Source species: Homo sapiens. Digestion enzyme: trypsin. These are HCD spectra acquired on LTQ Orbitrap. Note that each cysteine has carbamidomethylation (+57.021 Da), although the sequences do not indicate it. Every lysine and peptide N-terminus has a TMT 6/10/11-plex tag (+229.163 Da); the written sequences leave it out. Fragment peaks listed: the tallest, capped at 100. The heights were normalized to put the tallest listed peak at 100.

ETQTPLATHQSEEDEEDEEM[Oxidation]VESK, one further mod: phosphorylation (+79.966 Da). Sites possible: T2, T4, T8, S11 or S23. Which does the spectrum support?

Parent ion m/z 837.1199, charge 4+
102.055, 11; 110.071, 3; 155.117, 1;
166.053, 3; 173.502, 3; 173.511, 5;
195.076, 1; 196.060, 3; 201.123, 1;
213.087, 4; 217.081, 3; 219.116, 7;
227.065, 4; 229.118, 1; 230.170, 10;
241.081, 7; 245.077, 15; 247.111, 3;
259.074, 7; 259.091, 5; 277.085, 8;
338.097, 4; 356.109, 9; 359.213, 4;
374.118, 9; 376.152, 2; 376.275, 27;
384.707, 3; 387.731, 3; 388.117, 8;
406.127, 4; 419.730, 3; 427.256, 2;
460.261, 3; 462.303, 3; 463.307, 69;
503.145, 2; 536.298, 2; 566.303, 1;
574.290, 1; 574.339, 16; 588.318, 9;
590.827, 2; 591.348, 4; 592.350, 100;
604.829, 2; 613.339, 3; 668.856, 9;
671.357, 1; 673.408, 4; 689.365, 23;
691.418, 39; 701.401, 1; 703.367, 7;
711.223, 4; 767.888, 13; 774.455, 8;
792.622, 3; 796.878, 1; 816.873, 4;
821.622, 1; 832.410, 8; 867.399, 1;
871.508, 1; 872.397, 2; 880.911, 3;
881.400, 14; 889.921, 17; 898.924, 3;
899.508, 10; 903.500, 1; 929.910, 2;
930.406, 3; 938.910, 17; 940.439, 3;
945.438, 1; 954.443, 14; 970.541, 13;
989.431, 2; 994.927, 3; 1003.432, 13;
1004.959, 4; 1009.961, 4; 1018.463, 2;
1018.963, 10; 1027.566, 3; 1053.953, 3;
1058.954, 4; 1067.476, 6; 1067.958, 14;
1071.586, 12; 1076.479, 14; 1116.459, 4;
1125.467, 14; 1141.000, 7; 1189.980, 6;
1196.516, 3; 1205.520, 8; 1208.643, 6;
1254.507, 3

A fit to b10^2 at 668.856, b8 at 1071.586 and b9 at 1208.643 is obtained with S11 and not with T8. Compatible with b4 at 689.365, b7 at 970.541 and b8 at 1071.586: S11. Not compatible: T4. Looking at b4 at 689.365, b7 at 970.541 and b8 at 1071.586, the match is with S11, not with T2. Assigned site S11: ETQTPLATHQS[Phospho]EEDEEDEEM[Oxidation]VESK.

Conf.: very high
Peak annotations:
- y3, 592.350
- y2, 463.307
- y4, 691.418
- y1, 376.275
- b4, 689.365
- b14^2, 938.910
- b14-H3PO4^2, 889.921
- y3-H2O, 574.339
- internal-ED, 245.077
- b17^2, 1125.467
- b16^2, 1067.958
- b13^2, 881.400
- b15-H3PO4^2, 954.443
- b17-H3PO4^2, 1076.479
- b15^2, 1003.432
- b7, 970.541
- b12-H3PO4^2, 767.888
- b8, 1071.586
- Imm-E, 102.055
- tag ion, 230.170
- b16-H3PO4^2, 1018.963
- b6, 899.508
- internal-EED-H2O, 356.109
- b3, 588.318
- b10^2, 668.856
- internal-EED, 374.118
- internal-EM[Oxidation], 277.085
- y5-CH4SO, 774.455
- b19-H3PO4^2, 1205.520
- b13-H3PO4^2, 832.410
- internal-EEM[Oxidation]-H2O, 388.117
- b18-H3PO4^2, 1141.000
- b11-H3PO4^2, 703.367
- internal-M[Oxidation]V-CO, 219.116
- internal-EM[Oxidation]-H2O, 259.074
- internal-EE-H2O, 241.081
- b18^2, 1189.980
- b9, 1208.643
- internal-EE, 259.091
- b16-H2O^2, 1058.954
- internal-EEM[Oxidation], 406.127
- b1, 359.213
- b17-H2O^2, 1116.459
- internal-ED-H2O, 227.065
- b12^2, 816.873
- y4-H2O, 673.408
- internal-ES, 217.081
- b14-NH3^2, 930.406
- internal-M[Oxidation]V, 247.111
- y5^2, 419.730
- b19^2, 1254.507
- b15-NH3^2, 994.927
- Imm-H, 110.071
- y5-CH4SO^2, 387.731
- b2, 460.261
- b13-H2O^2, 872.397
- internal-EM[Oxidation]V, 376.152
- b9^2, 604.829
- b14-H2O^2, 929.910
- b4-H2O, 671.357
- internal-VE-CO, 201.123
- internal-VE, 229.118
- y6-CH4SO, 903.500
- a6, 871.508